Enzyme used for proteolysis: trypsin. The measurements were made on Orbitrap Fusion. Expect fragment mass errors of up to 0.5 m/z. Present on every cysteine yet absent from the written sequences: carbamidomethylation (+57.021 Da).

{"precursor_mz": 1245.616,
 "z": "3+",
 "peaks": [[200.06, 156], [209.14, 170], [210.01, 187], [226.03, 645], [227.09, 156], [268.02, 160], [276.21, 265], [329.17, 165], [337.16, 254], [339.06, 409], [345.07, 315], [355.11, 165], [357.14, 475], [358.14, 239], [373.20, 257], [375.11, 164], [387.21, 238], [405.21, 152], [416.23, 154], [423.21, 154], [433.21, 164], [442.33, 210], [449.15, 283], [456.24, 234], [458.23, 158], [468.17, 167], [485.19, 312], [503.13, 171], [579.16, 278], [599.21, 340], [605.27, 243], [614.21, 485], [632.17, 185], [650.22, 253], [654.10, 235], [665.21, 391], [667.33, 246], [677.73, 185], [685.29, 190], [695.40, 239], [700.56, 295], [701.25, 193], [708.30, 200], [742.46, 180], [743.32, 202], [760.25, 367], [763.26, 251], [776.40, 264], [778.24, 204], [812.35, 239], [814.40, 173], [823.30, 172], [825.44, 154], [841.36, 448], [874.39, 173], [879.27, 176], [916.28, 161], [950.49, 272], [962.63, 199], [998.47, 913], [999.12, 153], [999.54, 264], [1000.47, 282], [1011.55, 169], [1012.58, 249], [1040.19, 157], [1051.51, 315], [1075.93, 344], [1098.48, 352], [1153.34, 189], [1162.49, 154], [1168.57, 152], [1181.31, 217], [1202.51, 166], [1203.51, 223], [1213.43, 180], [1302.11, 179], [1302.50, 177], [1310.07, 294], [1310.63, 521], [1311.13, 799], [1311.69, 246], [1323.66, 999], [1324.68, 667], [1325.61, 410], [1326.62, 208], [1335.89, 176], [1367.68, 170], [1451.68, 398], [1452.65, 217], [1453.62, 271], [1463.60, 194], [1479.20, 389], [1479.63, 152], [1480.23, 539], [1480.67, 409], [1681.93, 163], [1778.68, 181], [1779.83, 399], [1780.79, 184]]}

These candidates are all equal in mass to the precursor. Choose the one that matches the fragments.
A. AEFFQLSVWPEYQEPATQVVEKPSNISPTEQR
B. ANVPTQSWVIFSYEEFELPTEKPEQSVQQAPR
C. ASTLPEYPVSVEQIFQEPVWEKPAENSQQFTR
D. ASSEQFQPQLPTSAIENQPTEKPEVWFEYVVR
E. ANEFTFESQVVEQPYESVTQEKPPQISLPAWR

Answer D: ASSEQFQPQLPTSAIENQPTEKPEVWFEYVVR.

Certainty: confident, 99%
Peak annotations: y(10) 1323.66, y(7) 998.47, y(10) isotope 1324.68, b(4)-H2O 357.14, y(13)++ or y(21)+++ 841.36, y(11) 1451.68, y(5) 665.21, y(25)++ 1479.20, b(7)-H2O 760.25, b(10)-H2O 1098.48, y(17)++ 1075.93, b(5)-H2O 485.19, y(22)++ 1310.07, y(3) 373.20, b(6) 650.22, y(6) 812.35, y(11) isotope 1452.65, b(7) 778.24, b(6)-H2O 632.17, y(14) 1778.68, b(11) 1213.43, b(5) 503.13, y(3)-H2O 355.11, b(4) 375.11, y(13) or b(29)++ 1681.93